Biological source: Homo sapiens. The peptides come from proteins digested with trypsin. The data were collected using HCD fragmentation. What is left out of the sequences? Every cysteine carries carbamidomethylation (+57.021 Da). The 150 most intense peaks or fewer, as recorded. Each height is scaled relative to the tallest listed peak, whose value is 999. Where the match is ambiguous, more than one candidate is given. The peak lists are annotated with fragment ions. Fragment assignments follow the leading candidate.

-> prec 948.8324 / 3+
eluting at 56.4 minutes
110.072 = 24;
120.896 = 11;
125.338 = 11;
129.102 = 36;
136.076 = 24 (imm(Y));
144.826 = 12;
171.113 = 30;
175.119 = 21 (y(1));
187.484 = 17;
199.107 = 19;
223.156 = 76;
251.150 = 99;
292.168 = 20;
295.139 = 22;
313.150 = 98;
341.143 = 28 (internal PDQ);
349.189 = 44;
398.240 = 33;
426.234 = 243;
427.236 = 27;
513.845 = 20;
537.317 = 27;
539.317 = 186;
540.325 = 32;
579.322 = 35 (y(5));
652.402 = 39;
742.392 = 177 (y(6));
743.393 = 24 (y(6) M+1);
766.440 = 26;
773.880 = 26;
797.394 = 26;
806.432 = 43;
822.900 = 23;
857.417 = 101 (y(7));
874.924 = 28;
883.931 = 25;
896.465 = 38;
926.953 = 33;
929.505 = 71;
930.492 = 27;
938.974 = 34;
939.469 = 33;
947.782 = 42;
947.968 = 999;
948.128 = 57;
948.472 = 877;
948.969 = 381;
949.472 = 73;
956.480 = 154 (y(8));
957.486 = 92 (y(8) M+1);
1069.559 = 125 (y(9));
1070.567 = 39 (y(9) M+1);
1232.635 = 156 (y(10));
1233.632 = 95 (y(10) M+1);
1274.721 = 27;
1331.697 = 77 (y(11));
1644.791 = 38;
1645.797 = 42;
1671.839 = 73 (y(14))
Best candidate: [Acetyl]-ASNLLLNYKNPDQVYLVDYGLAYR, strong, 90%
Modifications: acetylation on the N-terminus
Elemental formula: C131H198N32O39
Mass error: +9.1 ppm
Matched intensity: 23%
Precursor neutral mass: 2843.475 Da